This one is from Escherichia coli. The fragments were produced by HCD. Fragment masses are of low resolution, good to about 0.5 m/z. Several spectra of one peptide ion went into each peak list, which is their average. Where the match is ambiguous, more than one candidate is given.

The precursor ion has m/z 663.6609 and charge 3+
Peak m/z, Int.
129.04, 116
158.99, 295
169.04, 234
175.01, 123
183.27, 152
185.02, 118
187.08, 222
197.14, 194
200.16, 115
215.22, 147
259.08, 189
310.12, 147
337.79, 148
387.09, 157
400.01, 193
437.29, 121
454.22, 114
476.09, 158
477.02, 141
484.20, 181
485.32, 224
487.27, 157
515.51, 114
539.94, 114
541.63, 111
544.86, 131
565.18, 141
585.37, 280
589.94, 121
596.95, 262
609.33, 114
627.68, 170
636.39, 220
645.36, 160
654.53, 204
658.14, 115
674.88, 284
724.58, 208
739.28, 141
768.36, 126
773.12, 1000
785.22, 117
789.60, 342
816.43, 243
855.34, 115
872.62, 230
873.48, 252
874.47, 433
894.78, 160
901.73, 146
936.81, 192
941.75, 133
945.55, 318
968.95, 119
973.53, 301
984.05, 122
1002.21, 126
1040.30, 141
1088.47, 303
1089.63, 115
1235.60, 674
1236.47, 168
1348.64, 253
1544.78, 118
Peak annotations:
  175.01 y1 +R
  565.18 y4 +LQC[Methylthio]
  636.39 y5 +A
  874.47 y7 +TH
  973.53 y8 +V
  487.27 y8^2
  1088.47 y9 +D
  1235.60 y10 +F
  1348.64 y11 +I
  674.88 y11^2
  724.58 y12^2 +V
  1544.78 y13 +P
  773.12 y13^2
  816.43 y14^2 +S
  873.48 y15^2 +N
  945.55 y17^2 +SG
  187.08 b2 +VS
  169.04 b2-18
  544.86 y9^2 or y14^3
  1089.63 y9 isotope
  1236.47 y10 isotope
Best match: VSGNSPVIFDVTHALQC[Methylthio]R - 99%
Formula: C85H137N25O26S2
Calculated monoisotopic mass: 1987.9608 Da
Matched intensity: 46%
Protein: 2-dehydro-3-deoxyphosphooctonate aldolase (kdsA, P0A715)
Location: 190-207
Organism: Escherichia coli
Order taken from the database: T12-H13, L15-C17